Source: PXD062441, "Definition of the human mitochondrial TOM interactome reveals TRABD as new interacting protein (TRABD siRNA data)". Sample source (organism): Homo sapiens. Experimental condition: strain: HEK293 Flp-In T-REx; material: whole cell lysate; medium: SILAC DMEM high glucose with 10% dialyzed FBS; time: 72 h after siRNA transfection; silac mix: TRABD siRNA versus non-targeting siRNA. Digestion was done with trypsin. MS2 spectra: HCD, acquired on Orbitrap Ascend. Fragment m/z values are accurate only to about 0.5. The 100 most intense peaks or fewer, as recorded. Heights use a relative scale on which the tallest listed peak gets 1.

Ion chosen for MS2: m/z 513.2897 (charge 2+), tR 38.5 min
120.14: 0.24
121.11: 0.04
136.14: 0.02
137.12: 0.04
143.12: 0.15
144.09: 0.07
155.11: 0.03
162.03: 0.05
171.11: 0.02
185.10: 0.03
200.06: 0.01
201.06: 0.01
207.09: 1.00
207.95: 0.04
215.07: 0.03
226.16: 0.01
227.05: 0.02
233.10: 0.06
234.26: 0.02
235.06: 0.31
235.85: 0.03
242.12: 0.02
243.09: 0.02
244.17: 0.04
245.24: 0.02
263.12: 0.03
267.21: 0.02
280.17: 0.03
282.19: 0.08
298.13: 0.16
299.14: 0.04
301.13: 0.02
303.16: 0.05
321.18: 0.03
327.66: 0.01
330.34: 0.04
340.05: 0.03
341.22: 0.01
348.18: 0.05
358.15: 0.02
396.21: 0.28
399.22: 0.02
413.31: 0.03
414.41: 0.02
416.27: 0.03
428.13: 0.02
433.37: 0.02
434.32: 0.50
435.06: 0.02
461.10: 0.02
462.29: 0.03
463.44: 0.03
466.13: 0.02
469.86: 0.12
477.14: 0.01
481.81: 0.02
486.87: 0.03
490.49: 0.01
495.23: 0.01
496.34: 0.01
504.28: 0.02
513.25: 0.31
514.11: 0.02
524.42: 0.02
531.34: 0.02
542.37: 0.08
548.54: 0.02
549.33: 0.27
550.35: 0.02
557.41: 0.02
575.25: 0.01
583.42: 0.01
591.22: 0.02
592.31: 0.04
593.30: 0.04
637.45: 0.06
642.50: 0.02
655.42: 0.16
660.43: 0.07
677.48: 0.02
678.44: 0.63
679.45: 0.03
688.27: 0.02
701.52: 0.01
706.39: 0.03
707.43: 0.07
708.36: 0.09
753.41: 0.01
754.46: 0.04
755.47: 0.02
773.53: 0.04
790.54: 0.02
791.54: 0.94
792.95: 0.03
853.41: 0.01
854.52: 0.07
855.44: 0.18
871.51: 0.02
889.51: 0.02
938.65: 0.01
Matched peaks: 155.11 y1 +K[+8.0142] | 321.18 y2 +R[+10.0083] | 434.32 y3 +I | 549.33 y4 +D | 678.44 y5 +E | 791.54 y6 +L | 396.21 y6++ | 469.86 y7++ +F | 235.06 b2 +SF | 348.18 b3 +L | 592.31 b5 +ED | 871.51 b7 +IR[+10.0083] | 137.12 y1-H2O | 416.27 y3-H2O | 660.43 y5-H2O | 773.53 y6-H2O | 207.09 a2 | 120.14 immonium F | 550.35 y4 isotope | 679.45 y5 isotope
Assignment: SFLEDIR[+10.0083]K[+8.0142] - 0.99
PTMs: a heavy SILAC label on R7 and a heavy SILAC label on K8
Precursor mass error: -2.3 ppm
Bonds covered: 7 of 7
Source protein: 6-phosphogluconate dehydrogenase, decarboxylating (PGD, P52209)
Protein's organism: Homo sapiens
Order not shown by the fragments: none